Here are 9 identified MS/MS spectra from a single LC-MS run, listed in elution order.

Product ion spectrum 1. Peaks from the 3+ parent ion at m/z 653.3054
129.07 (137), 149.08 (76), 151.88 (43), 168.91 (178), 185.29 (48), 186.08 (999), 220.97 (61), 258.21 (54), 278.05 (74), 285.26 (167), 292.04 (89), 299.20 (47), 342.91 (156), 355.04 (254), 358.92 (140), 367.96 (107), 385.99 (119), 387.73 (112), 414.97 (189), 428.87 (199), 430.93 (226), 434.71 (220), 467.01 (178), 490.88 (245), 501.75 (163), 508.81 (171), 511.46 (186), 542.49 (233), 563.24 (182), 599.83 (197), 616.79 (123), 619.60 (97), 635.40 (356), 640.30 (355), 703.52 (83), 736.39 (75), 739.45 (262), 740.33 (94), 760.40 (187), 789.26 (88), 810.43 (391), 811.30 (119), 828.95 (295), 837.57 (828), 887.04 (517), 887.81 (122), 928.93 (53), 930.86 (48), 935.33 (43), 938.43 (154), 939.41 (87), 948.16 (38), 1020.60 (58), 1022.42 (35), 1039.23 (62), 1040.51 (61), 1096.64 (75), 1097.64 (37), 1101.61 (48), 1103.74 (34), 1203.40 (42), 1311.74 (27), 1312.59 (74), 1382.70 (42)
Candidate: GQVPGHASQGTQAVESSCSK (firm)
Modifications: none
Monoisotopic mass: 1956.8960 Da
Assigned peaks:
186.08  b2
285.26  b3
367.96  b8^2+
640.30  y6
739.45  y7
740.33  y7 isotope
760.40  y15^2+
789.26  y16^2+
810.43  y8
811.30  y8 isotope
837.57  y17^2+
887.04  y18^2+
938.43  y9
939.41  y9 isotope
1020.60  b11
1022.42  y10-17
1096.64  y11
1097.64  y11 isotope
1311.74  y13
1382.70  y14

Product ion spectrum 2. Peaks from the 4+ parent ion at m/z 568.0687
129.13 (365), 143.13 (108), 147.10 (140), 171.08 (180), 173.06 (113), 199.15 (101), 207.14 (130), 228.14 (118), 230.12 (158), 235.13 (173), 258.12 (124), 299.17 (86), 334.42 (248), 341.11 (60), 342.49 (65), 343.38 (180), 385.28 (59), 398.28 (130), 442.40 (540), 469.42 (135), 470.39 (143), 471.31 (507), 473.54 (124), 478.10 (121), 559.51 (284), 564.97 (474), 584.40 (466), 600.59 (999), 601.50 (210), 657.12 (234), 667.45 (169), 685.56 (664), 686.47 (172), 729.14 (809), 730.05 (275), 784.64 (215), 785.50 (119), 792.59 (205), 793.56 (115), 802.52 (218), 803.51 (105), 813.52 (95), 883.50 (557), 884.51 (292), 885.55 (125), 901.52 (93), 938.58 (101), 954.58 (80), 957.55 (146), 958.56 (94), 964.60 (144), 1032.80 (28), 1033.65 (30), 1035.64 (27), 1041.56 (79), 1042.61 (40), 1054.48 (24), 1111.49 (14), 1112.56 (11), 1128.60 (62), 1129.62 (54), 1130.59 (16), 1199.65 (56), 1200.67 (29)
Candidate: KAASLLTQSGLASSAPAKSPGAQK (firm)
Modifications: none
Monoisotopic mass: 2268.2438 Da
From protein: Ribosomal L1 domain-containing protein 1 (Rsl1d1, Q3TLJ3)
Assigned peaks:
129.13  y1-18
147.10  y1
258.12  y2-17
341.11  b4-17
343.38  b7^2+
385.28  y4-18
442.40  y9^2+
471.31  b5
564.97  y12^2+
584.40  b6
600.59  y13^2+
657.12  y14^2+
667.45  b7-18
685.56  y15^2+
729.14  y16^2+
813.52  b8
883.50  y9
884.51  y9 isotope
954.58  y10
957.55  b10
958.56  b10 isotope
1035.64  y22^2+
1041.56  y11
1128.60  y12
1129.62  y12 isotope
1199.65  y13
1200.67  y13 isotope

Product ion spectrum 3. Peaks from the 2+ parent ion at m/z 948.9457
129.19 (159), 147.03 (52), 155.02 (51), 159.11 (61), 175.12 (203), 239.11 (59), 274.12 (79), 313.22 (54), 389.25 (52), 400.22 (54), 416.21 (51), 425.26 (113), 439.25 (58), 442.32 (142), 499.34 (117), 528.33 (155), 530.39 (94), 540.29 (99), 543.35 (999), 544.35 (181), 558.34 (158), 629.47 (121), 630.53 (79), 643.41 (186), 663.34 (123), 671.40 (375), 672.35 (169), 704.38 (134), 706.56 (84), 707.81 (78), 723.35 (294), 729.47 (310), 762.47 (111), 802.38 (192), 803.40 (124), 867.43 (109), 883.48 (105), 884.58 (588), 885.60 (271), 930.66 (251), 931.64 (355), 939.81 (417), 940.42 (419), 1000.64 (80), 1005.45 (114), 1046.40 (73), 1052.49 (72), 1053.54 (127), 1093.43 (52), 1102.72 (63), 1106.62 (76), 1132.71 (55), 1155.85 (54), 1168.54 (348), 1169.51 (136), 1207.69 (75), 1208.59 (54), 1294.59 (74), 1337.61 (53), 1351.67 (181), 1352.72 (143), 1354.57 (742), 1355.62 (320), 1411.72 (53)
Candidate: WSGGPGPREEDADTPGLR (firm)
Modifications: none
Monoisotopic mass: 1895.8762 Da
From protein: Rho guanine nucleotide exchange factor 17 (Arhgef17, Q80U35)
Assigned peaks:
175.12  y1
274.12  b2
313.22  b3-18
425.26  y4-17
442.32  y4
543.35  y5
544.35  y5 isotope
729.47  y7
940.42  precursor-18^2+
1053.54  b10
1168.54  b11
1169.51  b11 isotope
1354.57  b13

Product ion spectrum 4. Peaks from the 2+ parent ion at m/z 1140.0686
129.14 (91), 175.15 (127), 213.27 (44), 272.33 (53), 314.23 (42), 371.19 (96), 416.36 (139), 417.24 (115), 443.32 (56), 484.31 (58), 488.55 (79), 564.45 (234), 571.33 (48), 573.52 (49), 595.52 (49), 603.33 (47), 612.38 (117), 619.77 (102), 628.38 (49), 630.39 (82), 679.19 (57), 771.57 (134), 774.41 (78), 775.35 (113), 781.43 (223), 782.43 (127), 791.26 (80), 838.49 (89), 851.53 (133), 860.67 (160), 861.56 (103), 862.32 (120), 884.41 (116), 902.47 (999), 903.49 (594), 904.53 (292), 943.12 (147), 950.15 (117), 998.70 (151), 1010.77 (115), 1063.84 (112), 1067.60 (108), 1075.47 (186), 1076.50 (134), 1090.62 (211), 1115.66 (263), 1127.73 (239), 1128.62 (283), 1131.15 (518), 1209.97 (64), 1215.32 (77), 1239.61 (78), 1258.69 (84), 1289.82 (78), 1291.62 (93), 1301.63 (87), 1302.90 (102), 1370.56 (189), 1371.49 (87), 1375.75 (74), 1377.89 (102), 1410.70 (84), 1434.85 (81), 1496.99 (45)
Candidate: KLQEIKEQEYQAQVEEMR (good)
Modifications: none
Monoisotopic mass: 2278.1263 Da
From protein: Citron Rho-interacting kinase (Cit, P49025)
Assigned peaks:
175.15  y1
564.45  y4
595.52  b5-17
612.38  b5
774.41  y6-17
791.26  y6
851.53  b7-18
862.32  y7
1131.15  precursor-18^2+
1289.82  b10
1410.70  y11

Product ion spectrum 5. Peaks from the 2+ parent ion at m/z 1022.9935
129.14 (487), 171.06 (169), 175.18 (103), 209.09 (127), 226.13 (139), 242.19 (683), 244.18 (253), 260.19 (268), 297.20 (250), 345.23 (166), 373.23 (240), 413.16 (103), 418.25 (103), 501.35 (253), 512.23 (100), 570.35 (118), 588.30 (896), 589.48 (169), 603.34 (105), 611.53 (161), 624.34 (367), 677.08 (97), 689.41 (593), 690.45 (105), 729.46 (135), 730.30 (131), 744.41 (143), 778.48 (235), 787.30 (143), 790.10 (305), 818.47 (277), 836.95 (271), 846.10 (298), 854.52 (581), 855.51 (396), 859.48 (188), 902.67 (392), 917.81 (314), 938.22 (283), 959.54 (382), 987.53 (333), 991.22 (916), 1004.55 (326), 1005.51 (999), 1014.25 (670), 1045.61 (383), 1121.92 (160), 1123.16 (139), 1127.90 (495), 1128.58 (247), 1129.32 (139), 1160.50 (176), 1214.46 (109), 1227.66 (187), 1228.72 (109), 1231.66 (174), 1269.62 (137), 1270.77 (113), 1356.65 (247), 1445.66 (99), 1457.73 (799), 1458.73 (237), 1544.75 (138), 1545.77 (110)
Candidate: VAAMKSPEADQVEPACGVSR (firm)
Modifications: none
Monoisotopic mass: 2043.9718 Da
From protein: Protein FAM110B (Fam110b, Q8C739)
Assigned peaks:
171.06  b2
175.18  y1
242.19  b3
244.18  y2-18
345.23  a4
373.23  b4
418.25  y4
501.35  b5
570.35  b6-18
588.30  b6
589.48  b6 isotope
689.41  y7
690.45  y7 isotope
729.46  y14^2+
818.47  y8
836.95  y16^2+
902.67  y17^2+
938.22  y18^2+
1014.25  precursor-18^2+
1045.61  y10
1128.58  b11
1160.50  y11
1227.66  b12
1228.72  b12 isotope
1231.66  y12
1356.65  b13
1457.73  y14
1458.73  y14 isotope
1544.75  y15
1545.77  y15 isotope

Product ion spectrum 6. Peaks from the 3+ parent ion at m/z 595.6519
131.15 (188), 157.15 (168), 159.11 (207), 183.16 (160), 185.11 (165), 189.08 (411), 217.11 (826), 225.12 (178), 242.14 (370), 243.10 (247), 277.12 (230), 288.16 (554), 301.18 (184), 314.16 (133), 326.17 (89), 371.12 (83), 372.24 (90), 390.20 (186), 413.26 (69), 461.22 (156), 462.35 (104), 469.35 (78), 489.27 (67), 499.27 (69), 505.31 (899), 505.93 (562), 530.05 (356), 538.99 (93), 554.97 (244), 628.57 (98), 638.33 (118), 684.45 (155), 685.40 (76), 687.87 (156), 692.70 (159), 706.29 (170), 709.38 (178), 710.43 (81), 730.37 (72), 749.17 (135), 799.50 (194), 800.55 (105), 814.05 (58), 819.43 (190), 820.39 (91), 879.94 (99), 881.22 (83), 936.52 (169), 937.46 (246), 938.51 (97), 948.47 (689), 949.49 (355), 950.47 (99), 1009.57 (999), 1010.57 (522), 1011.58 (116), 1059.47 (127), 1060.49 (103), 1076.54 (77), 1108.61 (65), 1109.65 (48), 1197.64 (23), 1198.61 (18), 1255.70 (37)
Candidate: SEALEFVPIDSPKAPGK (firm)
Modifications: none
Monoisotopic mass: 1783.9356 Da
From protein: Lysine-rich nucleolar protein 1 (Knop1, Q9Z2Q2)
Assigned peaks:
189.08  a2
217.11  b2
288.16  b3
301.18  y3
372.24  y4
505.31  y10^2+
554.97  y11^2+
628.57  y12^2+
684.45  y7
685.40  y7 isotope
692.70  y13^2+
799.50  y8
800.55  y8 isotope
1009.57  y10
1010.57  y10 isotope
1108.61  y11
1109.65  y11 isotope
1255.70  y12

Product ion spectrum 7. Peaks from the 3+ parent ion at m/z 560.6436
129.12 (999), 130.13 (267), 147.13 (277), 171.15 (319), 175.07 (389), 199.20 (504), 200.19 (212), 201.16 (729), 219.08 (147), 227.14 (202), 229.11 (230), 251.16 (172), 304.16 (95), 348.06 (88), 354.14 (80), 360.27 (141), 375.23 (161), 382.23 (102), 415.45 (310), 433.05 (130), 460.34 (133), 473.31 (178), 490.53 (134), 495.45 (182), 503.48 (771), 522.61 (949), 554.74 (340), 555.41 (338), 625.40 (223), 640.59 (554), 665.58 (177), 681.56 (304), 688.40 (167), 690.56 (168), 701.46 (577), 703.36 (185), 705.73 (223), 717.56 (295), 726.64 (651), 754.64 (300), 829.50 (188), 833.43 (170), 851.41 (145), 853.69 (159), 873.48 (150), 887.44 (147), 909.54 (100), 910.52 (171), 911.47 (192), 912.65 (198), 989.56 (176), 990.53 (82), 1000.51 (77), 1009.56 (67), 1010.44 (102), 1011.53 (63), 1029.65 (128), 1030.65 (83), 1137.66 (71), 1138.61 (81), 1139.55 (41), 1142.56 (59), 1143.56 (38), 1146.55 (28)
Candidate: DGPMHITVKDLLNVK (firm)
Modifications: none
Monoisotopic mass: 1678.9076 Da
From protein: Proline-rich protein 11 (Prr11, Q8BHE0)
Assigned peaks:
129.12  y1-18
147.13  y1
201.16  b4^2+
229.11  y2-17
360.27  y3
415.45  y7^2+
473.31  y4
490.53  b9^2+
503.48  y13^3+
522.61  y14^3+
554.74  precursor-18^3+
640.59  y11^2+
701.46  y6
705.73  y12^2+
754.64  y13^2+
829.50  y7
833.43  b8-18
851.41  b8
1029.65  y9
1030.65  y9 isotope
1142.56  y10
1143.56  y10 isotope

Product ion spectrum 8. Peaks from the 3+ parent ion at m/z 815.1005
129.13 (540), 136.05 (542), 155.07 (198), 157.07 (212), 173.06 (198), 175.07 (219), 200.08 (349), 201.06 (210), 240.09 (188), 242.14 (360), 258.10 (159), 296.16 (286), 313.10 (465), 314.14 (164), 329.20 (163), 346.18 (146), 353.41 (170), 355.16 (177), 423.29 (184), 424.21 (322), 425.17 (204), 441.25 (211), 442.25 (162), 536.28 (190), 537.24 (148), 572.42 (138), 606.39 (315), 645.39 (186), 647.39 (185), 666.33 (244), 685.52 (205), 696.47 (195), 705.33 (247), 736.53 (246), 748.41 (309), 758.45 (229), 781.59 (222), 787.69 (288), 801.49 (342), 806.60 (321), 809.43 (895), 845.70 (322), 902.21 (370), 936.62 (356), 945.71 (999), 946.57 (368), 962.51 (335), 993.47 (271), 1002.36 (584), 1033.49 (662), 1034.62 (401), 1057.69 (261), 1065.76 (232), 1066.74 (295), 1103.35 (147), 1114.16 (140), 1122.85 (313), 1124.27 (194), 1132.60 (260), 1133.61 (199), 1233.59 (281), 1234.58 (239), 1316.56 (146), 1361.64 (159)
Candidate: QALQLSIEQAQTVAEQVEMKAK (firm)
Modifications: none
Monoisotopic mass: 2442.2788 Da
From protein: E3 ubiquitin-protein ligase TRIM71 (Trim71, Q1PSW8)
Assigned peaks:
129.13  y1-18
157.07  b3^2+
200.08  b2
296.16  b3-17
313.10  b3
329.20  y3-17
346.18  y3
353.41  y6^2+
423.29  b4-18
424.21  b4-17
441.25  b4
536.28  b5-18
606.39  y5
647.39  b12-18^2+
705.33  y6
809.43  precursor-18^3+
845.70  y15^2+
902.21  y16^2+
945.71  y17^2+
962.51  y8
1002.36  y18^2+
1033.49  y9
1034.62  y9 isotope
1122.85  y20^2+
1132.60  y10
1133.61  y10 isotope
1233.59  y11
1234.58  y11 isotope
1361.64  y12

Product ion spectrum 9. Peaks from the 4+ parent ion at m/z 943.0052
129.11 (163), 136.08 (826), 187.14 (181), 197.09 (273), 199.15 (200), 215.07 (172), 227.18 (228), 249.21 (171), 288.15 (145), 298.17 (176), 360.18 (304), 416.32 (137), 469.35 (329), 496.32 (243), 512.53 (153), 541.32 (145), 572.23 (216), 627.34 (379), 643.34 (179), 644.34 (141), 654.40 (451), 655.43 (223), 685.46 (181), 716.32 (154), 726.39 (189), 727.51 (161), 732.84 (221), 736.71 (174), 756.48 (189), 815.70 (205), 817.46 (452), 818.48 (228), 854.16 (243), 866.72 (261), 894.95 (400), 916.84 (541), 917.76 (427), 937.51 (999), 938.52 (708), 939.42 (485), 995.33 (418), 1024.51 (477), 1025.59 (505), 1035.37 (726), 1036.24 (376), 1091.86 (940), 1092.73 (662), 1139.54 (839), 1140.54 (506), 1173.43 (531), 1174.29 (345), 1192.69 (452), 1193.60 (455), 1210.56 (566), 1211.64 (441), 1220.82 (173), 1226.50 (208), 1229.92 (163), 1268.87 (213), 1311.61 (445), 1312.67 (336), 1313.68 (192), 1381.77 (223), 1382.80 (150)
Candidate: LLLTATEKSPVDLFPKDSIIYLTADSPNVMTTFK (good)
Modifications: none
Monoisotopic mass: 3767.9947 Da
From protein: tRNA methyltransferase 10 homolog C (Trmt10c, Q3UFY8)
Assigned peaks:
129.11  y1-18
136.08  immonium Y
199.15  a2
227.18  b2
469.35  y8^2+
496.32  y4
627.34  y5
726.39  y6
854.16  b23^3+
937.51  y8
938.52  y8 isotope
1024.51  y9
1035.37  b19^2+
1091.86  b20^2+
1139.54  y10
1140.54  y10 isotope
1173.43  b21^2+
1193.60  y11-17
1210.56  y11
1211.64  y11 isotope
1220.82  b22-18^2+
1229.92  b22^2+
1311.61  y12
1312.67  y12 isotope
1381.77  b13
1382.80  b13 isotope

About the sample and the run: The biological source of the sample is Mus musculus. Digested with trypsin. Acquisition details: instrument Orbitrap Fusion, fragmentation HCD. Expect fragment mass errors of up to 0.5 m/z.